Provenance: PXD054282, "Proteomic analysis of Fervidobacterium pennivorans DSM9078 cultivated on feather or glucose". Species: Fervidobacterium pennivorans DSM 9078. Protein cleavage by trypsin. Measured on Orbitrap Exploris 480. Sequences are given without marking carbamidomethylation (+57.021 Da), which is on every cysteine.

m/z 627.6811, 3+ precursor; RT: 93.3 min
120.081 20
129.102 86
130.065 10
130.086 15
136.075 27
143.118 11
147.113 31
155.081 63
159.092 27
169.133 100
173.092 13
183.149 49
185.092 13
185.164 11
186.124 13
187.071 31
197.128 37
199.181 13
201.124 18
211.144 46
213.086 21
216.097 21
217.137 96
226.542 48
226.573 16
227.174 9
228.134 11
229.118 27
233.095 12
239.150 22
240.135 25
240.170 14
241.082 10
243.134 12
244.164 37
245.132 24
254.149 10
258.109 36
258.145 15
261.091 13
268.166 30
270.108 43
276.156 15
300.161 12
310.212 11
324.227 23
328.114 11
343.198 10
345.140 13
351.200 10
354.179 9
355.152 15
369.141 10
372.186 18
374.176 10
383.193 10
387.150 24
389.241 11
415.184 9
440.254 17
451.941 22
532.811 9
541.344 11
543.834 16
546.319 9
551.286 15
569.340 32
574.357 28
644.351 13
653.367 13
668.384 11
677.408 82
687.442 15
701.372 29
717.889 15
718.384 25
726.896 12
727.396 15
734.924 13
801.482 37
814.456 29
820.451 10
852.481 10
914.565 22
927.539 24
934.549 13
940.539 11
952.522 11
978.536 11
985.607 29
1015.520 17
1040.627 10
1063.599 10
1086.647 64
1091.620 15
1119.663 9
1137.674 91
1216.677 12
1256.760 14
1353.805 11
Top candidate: IMEAGEIPLLIGHFGVGK (confidence 99%)
Modified residues: none | Elemental formula: C87H141N21O23S | Intensity explained: 24% | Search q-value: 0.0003 | Protein: ATPase family protein associated with various cellular activities (AAA) (Ferpe_1504, H9UDI0) | Location: 14-31 | Organism: Fervidobacterium pennivorans | Measured neutral mass: 1880.021 Da | Residues the ladder does not order: I1-M2, A4-I7, F14-G17
Assigned peaks:
mz,ion
120.081,imm. F
129.102,y1-H2O
130.086,y1-NH3
147.113,y1
186.124,y2-H2O
217.137,a2
245.132,b2
254.149,y5 2+
343.198,y4-NH3
374.176,b3
569.340,y11 2+
644.351,y6
701.372,y7
814.456,y8
927.539,y9
1040.627,y10
1137.674,y11